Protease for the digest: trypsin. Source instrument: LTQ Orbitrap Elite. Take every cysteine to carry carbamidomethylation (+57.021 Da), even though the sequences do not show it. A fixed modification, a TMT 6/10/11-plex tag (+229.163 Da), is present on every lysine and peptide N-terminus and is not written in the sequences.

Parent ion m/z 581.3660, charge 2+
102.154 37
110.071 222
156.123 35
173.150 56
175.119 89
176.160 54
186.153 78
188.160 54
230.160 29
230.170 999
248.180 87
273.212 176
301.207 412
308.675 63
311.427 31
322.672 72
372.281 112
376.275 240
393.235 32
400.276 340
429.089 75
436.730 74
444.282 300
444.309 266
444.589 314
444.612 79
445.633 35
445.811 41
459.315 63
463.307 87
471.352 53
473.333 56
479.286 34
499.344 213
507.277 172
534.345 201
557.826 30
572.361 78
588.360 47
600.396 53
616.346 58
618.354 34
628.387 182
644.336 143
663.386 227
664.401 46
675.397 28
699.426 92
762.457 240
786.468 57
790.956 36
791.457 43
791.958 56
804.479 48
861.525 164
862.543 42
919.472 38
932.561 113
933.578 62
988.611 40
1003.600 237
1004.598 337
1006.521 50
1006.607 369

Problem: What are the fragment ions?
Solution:
376.275	y1 +K
463.307	y2 +S
534.345	y3 +A
663.386	y4 +E
762.457	y5 +V
861.525	y6 +V
301.207	b1 +A
400.276	b2 +V
499.344	b3 +V
628.387	b4 +E
699.426	b5 +A
273.212	a1
372.281	a2
471.352	a3
600.396	a4
572.361	precursor-H2O^2
230.170	intact tag

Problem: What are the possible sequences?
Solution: AVVEASK
Conf.: near certain, 99%

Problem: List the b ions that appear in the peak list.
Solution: b1, b2, b3, b4 and b5.

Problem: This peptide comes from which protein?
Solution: Copine-1 (Cpne1, D4A1R8), residues 433 to 439.

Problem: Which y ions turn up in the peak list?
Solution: y1, y2, y3, y4, y5 and y6.

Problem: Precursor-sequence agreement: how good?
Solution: +0.3 ppm, based on a calculated m/z of 581.3658.